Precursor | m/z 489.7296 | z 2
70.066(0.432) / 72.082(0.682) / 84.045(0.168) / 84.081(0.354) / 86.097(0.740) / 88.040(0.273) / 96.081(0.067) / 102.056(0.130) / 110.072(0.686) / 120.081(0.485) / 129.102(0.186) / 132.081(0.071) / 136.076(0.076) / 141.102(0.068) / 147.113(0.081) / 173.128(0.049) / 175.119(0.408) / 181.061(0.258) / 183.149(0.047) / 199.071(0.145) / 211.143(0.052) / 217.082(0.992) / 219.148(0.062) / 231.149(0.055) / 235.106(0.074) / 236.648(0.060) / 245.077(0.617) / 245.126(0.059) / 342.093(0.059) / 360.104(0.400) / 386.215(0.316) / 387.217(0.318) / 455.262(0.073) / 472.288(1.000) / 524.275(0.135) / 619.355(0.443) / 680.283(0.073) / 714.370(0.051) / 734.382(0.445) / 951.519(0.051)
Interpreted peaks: 175.12 (y1 +R), 472.29 (y4 +PLS), 236.65 (y4++), 619.36 (y5 +F), 734.38 (y6 +D), 245.08 (b2 +DE), 360.10 (b3 +D), 245.13 (y2-NH3), 455.26 (y4-NH3), 342.09 (b3-H2O), 88.04 (a1), 217.08 (a2), 183.15 (int. PL-CO), 211.14 (int. PL), 70.07 (imm P), 84.05 (imm E-H2O), 86.10 (imm L/I), 102.06 (imm E), 120.08 (imm F)
Putative IDs:
* DEDFPLSR | 99%
Intensity explained: 64% | Protein: rRNA biogenesis protein RRP5 (RRP5, Q05022) | Taxon: Saccharomyces cerevisiae | Observed mass: 977.445 Da | Stretches of unproven order: D1-E2, P5-S7

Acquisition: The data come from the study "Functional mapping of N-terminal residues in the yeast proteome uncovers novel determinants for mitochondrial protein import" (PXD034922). The sample originates from Saccharomyces cerevisiae. Recorded for this sample: strain: BY4741; material: cells; genotype: ARD1-protein A tagged; treatment: bait Ard1p (NatA); extract: IgG affinity purification of translating ribosomes (sel-TRAP). Protease: trypsin. Instrument: Q Exactive, HCD.